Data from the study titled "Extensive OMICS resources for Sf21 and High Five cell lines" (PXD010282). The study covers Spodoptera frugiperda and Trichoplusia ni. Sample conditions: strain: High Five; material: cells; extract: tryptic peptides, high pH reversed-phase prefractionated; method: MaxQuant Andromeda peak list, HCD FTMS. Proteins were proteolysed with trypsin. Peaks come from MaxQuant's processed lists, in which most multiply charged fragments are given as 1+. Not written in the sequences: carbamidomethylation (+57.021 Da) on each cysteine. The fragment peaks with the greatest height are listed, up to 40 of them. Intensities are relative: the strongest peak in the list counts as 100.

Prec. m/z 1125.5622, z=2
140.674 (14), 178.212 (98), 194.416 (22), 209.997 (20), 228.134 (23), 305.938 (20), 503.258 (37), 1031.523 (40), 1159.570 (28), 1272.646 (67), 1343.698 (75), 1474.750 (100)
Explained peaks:
- 503.258: y4
- 1031.523: y9
- 1159.570: y10 +Q
- 1272.646: y11 +L
- 1343.698: y12 +A
- 1474.750: y13 +M
Best hit: FTGVEEIMALQNTVVDAQER
Estimated confidence: good
PTMs: none | Theoretical neutral mass: 2249.0998 Da | Error: +4.5 ppm | Intensity explained: 64% | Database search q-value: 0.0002 | Species: Trichoplusia ni | Residues the ladder does not order: F1-I7, N12-D16, A17-R20